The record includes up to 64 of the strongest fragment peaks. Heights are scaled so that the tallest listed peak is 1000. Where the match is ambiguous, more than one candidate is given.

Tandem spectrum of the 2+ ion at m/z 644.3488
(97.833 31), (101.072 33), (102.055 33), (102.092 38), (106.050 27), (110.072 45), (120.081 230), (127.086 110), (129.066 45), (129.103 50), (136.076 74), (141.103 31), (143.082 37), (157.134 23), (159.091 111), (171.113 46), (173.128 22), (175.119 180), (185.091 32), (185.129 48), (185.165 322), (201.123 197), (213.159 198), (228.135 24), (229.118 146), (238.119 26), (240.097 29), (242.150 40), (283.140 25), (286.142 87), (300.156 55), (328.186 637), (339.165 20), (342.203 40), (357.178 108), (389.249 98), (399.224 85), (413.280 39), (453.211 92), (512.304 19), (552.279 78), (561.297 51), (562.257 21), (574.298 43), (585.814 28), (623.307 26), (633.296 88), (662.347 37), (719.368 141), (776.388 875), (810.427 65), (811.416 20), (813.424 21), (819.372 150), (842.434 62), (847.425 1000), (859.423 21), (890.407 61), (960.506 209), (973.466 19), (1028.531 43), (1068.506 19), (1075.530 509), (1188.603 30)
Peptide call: VLDIAGGTGDLTR
Assignment confidence: very high
Molecular formula: C54H94N16O20
Monoisotopic mass: 1286.6830 Da
Mass error: +0.0 ppm
Explained intensity: 72%
Source protein: Ubiquinone/menaquinone biosynthesis C-methyltransferase UbiE (ubiE, Q9HUC0)
Residues: 72-84
Taxon: Pseudomonas aeruginosa
Order not fixed by the main ion series: G9-D10, L11-T12
Identified fragments:
(97.833 31) [?], (101.072 33) [int. AG-CO], (102.055 33) [?], (102.092 38) [?], (106.050 27) [?], (110.072 45) [?], (120.081 230) [?], (127.086 110) [?], (129.066 45) [int. AG], (129.103 50) [?], (136.076 74) [?], (141.103 31) [?], (143.082 37) [?], (157.134 23) [int. IA-CO], (159.091 111) [?], (171.113 46) [?], (173.128 22) [?], (175.119 180) [y1+], (185.091 32) [?], (185.129 48) [int. IA], (185.165 322) [a2+], (201.123 197) [int. LD-CO], (213.159 198) [b2+], (228.135 24) [?], (229.118 146) [int. LD], (238.119 26) [?], (240.097 29) [?], (242.150 40) [int. IAG], (283.140 25) [?], (286.142 87) [int. GDL], (300.156 55) [int. DIA], (328.186 637) [b3+], (339.165 20) [?], (342.203 40) [int. LDI], (357.178 108) [int. DIAG], (389.249 98) [y3+], (399.224 85) [?], (413.280 39) [?], (453.211 92) [?], (512.304 19) [b5+], (552.279 78) [?], (561.297 51) [y5+], (562.257 21) [?], (574.298 43) [?], (585.814 28) [y12-H2O++], (623.307 26) [?], (633.296 88) [?], (662.347 37) [y6+], (719.368 141) [y7+], (776.388 875) [y8+], (810.427 65) [?], (811.416 20) [?], (813.424 21) [?], (819.372 150) [?], (842.434 62) [?], (847.425 1000) [y9+], (859.423 21) [?], (890.407 61) [?], (960.506 209) [y10+], (973.466 19) [?], (1028.531 43) [?], (1068.506 19) [?], (1075.530 509) [y11+], (1188.603 30) [y12+]

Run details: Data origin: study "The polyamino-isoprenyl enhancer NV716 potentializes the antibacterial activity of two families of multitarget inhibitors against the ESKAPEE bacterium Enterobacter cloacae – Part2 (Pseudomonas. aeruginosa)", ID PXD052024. The sample derives from Pseudomonas aeruginosa BWHPSA046. The sample: strain: PAO1; material: total cell lysate; extract: streptavidin enrichment of desthiobiotin-clicked proteins. Proteins were subjected to digestion with trypsin. The instrument used was Q Exactive Plus. Multiply charged fragments may be listed at their singly charged m/z, since the data were charge-deconvoluted.